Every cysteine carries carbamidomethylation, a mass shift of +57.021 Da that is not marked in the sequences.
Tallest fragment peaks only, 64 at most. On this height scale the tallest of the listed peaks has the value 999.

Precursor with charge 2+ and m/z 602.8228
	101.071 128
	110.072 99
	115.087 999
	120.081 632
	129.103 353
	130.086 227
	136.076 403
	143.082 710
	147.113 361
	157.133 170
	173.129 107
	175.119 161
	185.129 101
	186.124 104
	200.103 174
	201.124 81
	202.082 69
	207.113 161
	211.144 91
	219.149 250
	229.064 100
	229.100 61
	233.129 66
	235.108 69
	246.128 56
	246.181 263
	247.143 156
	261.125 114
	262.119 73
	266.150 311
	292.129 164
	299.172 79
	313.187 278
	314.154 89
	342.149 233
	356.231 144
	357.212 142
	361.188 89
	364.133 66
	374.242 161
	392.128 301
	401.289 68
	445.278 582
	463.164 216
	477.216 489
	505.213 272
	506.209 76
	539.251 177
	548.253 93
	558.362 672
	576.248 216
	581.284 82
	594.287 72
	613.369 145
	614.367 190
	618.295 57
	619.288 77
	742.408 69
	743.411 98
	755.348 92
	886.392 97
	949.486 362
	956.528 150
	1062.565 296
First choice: AALN[-17.0265]MYIAQVK - favoured
Precursor neutral mass: 1203.631 Da
Identified fragments:
	101.071 128 [imm(Q)]
	110.072 99 [?]
	115.087 999 [a2]
	120.081 632 [?]
	129.103 353 [y1-H2O]
	130.086 227 [y1-NH3]
	136.076 403 [imm(Y)]
	143.082 710 [b2]
	147.113 361 [y1]
	157.133 170 [?]
	173.129 107 [?]
	175.119 161 [?]
	185.129 101 [?]
	186.124 104 [?]
	200.103 174 [?]
	201.124 81 [?]
	202.082 69 [?]
	207.113 161 [?]
	211.144 91 [?]
	219.149 250 [?]
	229.064 100 [?]
	229.100 61 [?]
	233.129 66 [?]
	235.108 69 [?]
	246.128 56 [?]
	246.181 263 [y2]
	247.143 156 [?]
	261.125 114 [?]
	262.119 73 [?]
	266.150 311 [?]
	292.129 164 [?]
	299.172 79 [int. AQV]
	313.187 278 [int. IAQ]
	314.154 89 [?]
	342.149 233 [int. LN[-17.0265]M]
	356.231 144 [y3-H2O]
	357.212 142 [y3-NH3]
	361.188 89 [?]
	364.133 66 [?]
	374.242 161 [y3]
	392.128 301 [int. N[-17.0265]MY]
	401.289 68 [?]
	445.278 582 [y4]
	463.164 216 [?]
	477.216 489 [?]
	505.213 272 [int. LN[-17.0265]MY]
	506.209 76 [?]
	539.251 177 [?]
	548.253 93 [?]
	558.362 672 [y5]
	576.248 216 [?]
	581.284 82 [?]
	594.287 72 [?]
	613.369 145 [?]
	614.367 190 [?]
	618.295 57 [?]
	619.288 77 [?]
	742.408 69 [?]
	743.411 98 [?]
	755.348 92 [?]
	886.392 97 [?]
	949.486 362 [y8]
	956.528 150 [?]
	1062.565 296 [y9]

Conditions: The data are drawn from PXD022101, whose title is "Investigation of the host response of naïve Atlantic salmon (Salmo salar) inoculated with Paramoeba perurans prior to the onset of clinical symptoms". This sample is of Salmo salar origin. Experimental condition: material: blood serum. Proteins were digested with trypsin. Acquired on Q Exactive with HCD.